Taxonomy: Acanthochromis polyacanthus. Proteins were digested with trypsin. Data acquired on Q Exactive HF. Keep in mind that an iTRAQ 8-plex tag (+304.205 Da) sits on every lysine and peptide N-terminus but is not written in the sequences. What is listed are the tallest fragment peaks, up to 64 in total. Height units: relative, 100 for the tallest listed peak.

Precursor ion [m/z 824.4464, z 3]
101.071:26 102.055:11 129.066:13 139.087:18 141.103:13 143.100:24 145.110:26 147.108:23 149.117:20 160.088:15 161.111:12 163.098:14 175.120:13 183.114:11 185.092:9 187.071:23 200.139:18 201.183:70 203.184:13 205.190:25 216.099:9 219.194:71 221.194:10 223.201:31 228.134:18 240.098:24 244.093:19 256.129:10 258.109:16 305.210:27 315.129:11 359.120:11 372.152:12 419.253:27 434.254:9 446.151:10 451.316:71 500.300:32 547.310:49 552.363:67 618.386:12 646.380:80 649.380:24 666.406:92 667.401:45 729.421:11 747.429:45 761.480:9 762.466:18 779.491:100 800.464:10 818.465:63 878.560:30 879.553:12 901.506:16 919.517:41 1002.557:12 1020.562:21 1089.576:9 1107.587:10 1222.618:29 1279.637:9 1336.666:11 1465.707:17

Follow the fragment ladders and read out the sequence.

For precursor m/z 824.4464 and charge 3+: neutral mass 2470.317 Da.

From a start of water plus a proton (19.018), the y ions read from the C-terminal end:
y1 451.316: +432.298 = K(+304.21)
y2 552.363: +101.047 = T
y3 666.406: +114.043 = N
y4 779.491: +113.085 = L/I
y5 878.560: +99.069 = V
MH+ minus the last y ion: 1592.76 = unidentified residues

Series: b; read from: N-terminus; start: a proton (1.007):
b1 419.253: +418.246 = N with the terminal +304.21
b2 547.310: +128.057 = Q
b3 646.380: +99.070 = V
b4 747.429: +101.049 = T
b5 818.465: +71.036 = A
b6 919.517: +101.052 = T
b7 1020.562: +101.045 = T
b8 1107.587: +87.025 = S
b9 1222.618: +115.031 = D
b10 1279.637: +57.019 = G
b11 1336.666: +57.029 = G
b12 1465.707: +129.041 = E

The complement of y 878.560 lies 128.06 from b 1465.707: Q

The spectrum matches NQVTATTSDGGEQVINTK, whose calculated mass is 2470.312 Da. These steps cannot tell L from I.

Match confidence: high
Assigned peaks: 451.316 [y1], 552.363 [y2], 666.406 [y3], 779.491 [y4], 878.560 [y5], 419.253 [b1], 547.310 [b2], 646.380 [b3], 747.429 [b4], 818.465 [b5], 919.517 [b6], 1020.562 [b7], 1107.587 [b8], 1222.618 [b9], 1279.637 [b10], 1336.666 [b11], 1465.707 [b12], 649.380 [y3-NH3], 761.480 [y4-H2O], 762.466 [y4-NH3], 729.421 [b4-H2O], 800.464 [b5-H2O], 901.506 [b6-H2O], 1002.557 [b7-H2O], 1089.576 [b8-H2O], 618.386 [a3], 187.071 [internal GE], 200.139 [internal QV-CO], 216.099 [internal NT], 228.134 [internal QV], 240.098 [internal EQ-H2O], 244.093 [internal GGE], 258.109 [internal EQ], 315.129 [internal GEQ], 359.120 [internal DGGE], 372.152 [internal GGEQ], 101.071 [Q immonium], 102.055 [E immonium], 305.210 [cleaved tag]